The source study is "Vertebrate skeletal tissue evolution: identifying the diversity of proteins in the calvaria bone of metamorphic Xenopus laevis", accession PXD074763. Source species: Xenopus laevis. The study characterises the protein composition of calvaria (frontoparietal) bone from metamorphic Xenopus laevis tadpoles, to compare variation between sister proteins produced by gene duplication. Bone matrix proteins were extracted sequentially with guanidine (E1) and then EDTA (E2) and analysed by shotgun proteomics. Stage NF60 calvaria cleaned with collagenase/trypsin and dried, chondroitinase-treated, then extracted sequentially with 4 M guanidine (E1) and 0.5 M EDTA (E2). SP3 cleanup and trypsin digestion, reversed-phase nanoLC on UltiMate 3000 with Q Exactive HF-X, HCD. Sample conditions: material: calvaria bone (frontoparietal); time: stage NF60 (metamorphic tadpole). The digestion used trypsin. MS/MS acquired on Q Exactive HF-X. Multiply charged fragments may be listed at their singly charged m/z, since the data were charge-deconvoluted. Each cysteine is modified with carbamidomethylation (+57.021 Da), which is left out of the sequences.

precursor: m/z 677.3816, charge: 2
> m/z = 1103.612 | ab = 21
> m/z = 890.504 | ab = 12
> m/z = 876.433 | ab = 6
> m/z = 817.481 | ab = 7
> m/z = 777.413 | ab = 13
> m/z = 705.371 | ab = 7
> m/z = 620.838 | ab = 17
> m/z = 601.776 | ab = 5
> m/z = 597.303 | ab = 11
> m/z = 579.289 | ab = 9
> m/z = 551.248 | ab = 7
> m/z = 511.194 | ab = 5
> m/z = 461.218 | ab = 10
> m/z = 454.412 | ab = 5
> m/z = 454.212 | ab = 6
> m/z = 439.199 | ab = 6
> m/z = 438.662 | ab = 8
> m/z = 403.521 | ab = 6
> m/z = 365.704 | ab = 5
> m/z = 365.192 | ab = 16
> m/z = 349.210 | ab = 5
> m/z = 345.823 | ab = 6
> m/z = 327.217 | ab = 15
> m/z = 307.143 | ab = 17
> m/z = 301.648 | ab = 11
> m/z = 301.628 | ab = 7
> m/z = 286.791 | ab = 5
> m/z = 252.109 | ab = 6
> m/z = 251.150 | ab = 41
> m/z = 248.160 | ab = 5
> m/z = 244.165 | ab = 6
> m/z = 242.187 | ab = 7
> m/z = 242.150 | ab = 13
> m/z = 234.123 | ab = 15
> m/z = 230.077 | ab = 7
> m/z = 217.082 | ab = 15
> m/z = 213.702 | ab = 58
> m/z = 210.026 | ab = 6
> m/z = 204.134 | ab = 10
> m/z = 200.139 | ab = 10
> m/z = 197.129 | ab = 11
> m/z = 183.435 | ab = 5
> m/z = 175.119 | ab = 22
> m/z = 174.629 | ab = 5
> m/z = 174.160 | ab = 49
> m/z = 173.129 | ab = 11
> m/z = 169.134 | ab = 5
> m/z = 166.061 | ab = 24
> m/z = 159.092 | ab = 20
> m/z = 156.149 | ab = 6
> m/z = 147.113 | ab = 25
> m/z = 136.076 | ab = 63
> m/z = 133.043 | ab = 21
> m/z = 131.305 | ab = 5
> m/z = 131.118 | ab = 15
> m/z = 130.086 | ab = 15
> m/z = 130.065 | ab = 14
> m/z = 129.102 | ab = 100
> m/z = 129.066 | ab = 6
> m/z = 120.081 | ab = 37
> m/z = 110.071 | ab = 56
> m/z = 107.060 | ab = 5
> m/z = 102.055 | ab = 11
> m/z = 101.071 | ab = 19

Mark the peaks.
147.11 y1 +K, 204.13 y2 +G, 551.25 y5 +MTD, 777.41 y7 +LL, 890.50 y8 +I, 1103.61 y10 +NV, 620.84 y11++ +H, 251.15 b2 +IH, 365.19 b3 +N, 129.10 y1-H2O, 130.09 y1-NH3, 110.07 immonium H

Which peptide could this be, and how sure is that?
1. IHNVILLMTDGK, 0.99

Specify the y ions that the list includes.
y1, y2, y5, y7, y8, y10 and y11.

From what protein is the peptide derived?
Complement factor B (XELAEV_18042453mg, A0A974H6I6), residues 360 to 371 (other genes whose proteins hold it: 7).

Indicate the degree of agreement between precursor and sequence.
From the calculated m/z, 677.3816, an error of 0.0 ppm follows.

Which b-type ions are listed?
b2 and b3.